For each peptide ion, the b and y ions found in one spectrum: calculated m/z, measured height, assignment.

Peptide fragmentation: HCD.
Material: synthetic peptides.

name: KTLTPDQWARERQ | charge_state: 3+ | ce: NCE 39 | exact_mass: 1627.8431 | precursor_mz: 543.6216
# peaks
147.076 ... 3284 "y1"
230.150 ... 875 "b2"
303.178 ... 1305 "y2"
423.222 ... 2162 "y6(2+)"
432.220 ... 652 "y3"
487.252 ... 8922 "y7(2+)"
544.765 ... 470 "y8(2+)"
593.292 ... 6445 "y9(2+)"
643.815 ... 3884 "y10(2+)"
700.357 ... 7698 "y11(2+)"
750.881 ... 10000 "y12(2+)"
1185.576 ... 597 "y9"
$$$$

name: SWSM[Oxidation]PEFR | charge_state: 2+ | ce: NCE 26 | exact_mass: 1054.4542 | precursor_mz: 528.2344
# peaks
175.119 ... 201 "y1"
274.119 ... 4685 "b2"
274.645 ... 112 "y4(2+)"
322.187 ... 652 "y2"
348.163 ... 132 "y5(2+)"
361.151 ... 591 "b3"
391.679 ... 742 "y6(2+)"
451.230 ... 94 "y3"
484.718 ... 570 "y7(2+)"
508.186 ... 399 "b4"
548.283 ... 5215 "y4"
695.318 ... 1318 "y5"
782.350 ... 10000 "y6"
$$$$

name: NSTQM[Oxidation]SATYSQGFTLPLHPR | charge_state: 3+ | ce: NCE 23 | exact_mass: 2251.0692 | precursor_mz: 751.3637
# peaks
175.119 ... 547 "y1"
202.082 ... 4768 "b2"
272.172 ... 2910 "y2"
303.130 ... 517 "b3"
310.187 ... 2510 "y5(2+)"
409.231 ... 482 "y3"
490.787 ... 449 "y8(2+)"
519.298 ... 540 "y9(2+)"
578.224 ... 771 "b5"
583.327 ... 944 "y10(2+)"
619.367 ... 9360 "y5"
626.844 ... 1455 "y11(2+)"
708.375 ... 978 "y12(2+)"
732.452 ... 2578 "y6"
758.899 ... 2551 "y13(2+)"
794.418 ... 3176 "y14(2+)"
833.499 ... 3628 "y7"
837.341 ... 753 "b8"
837.934 ... 7290 "y15(2+)"
911.451 ... 10000 "y16(2+)"
975.481 ... 7646 "y17(2+)"
990.960 ... 694 "b18(2+)"
1026.004 ... 7207 "y18(2+)"
1037.589 ... 1870 "y9"
1069.520 ... 1766 "y19(2+)"
$$$$

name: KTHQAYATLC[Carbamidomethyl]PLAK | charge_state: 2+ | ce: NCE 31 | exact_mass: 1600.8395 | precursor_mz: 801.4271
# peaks
147.113 ... 3430 "y1"
218.150 ... 4797 "y2"
331.234 ... 1346 "y3"
428.287 ... 10000 "y4"
566.305 ... 1453 "b5"
587.787 ... 1879 "b10(2+)"
588.317 ... 4683 "y5"
686.856 ... 5117 "y12(2+)"
692.856 ... 1611 "b12(2+)"
701.401 ... 1705 "y6"
728.374 ... 1416 "b13(2+)"
729.368 ... 1915 "b6"
737.380 ... 1726 "y13(2+)"
800.405 ... 1520 "b7"
873.486 ... 3845 "y8"
901.453 ... 1851 "b8"
1014.537 ... 2433 "b9"
1036.550 ... 3647 "y9"
1107.587 ... 5220 "y10"
1174.567 ... 4382 "b10"
1235.645 ... 3965 "y11"
$$$$

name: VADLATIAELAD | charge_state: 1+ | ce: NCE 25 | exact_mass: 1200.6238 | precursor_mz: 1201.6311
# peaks
286.140 ... 540 "b3"
399.224 ... 927 "b4"
447.209 ... 250 "y4"
470.261 ... 2488 "b5"
518.246 ... 224 "y5"
571.309 ... 4468 "b6"
631.330 ... 685 "y6"
684.393 ... 4604 "b7"
732.377 ... 822 "y7"
755.430 ... 3940 "b8"
884.472 ... 10000 "b9"
997.556 ... 4624 "b10"
1068.594 ... 1575 "b11"
$$$$

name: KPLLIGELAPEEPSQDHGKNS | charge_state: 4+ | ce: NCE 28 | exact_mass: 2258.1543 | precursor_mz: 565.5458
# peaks
106.050 ... 166 "y1"
220.093 ... 142 "y2"
226.155 ... 42 "b2"
271.638 ... 88 "y5(2+)"
323.818 ... 32 "y9(3+)"
339.239 ... 108 "b3"
348.188 ... 80 "y3"
376.239 ... 432 "b7(2+)"
405.209 ... 275 "y4"
432.781 ... 391 "b8(2+)"
442.197 ... 9160 "y12(3+)"
452.323 ... 335 "b4"
465.876 ... 654 "y13(3+)"
468.300 ... 283 "b9(2+)"
485.223 ... 852 "y9(2+)"
542.268 ... 395 "y5"
549.744 ... 485 "y10(2+)"
565.407 ... 487 "b5"
614.265 ... 560 "y11(2+)"
622.429 ... 294 "b6"
657.295 ... 133 "y6"
662.792 ... 10000 "y12(2+)"
698.310 ... 1016 "y13(2+)"
751.471 ... 2654 "b7"
754.852 ... 98 "y14(2+)"
785.354 ... 57 "y7"
864.555 ... 2203 "b8"
872.386 ... 71 "y8"
935.592 ... 1838 "b9"
969.438 ... 876 "y9"
1098.481 ... 210 "y10"
1227.524 ... 61 "y11"
$$$$

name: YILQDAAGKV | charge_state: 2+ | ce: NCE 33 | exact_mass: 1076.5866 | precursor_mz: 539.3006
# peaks
118.086 ... 1141 "y1"
246.181 ... 1409 "y2"
277.155 ... 5068 "b2"
303.203 ... 2013 "y3"
374.240 ... 1554 "y4"
445.277 ... 1761 "y5"
560.304 ... 3174 "y6"
688.362 ... 2615 "y7"
801.446 ... 10000 "y8"
832.420 ... 461 "b8"
914.531 ... 1084 "y9"
$$$$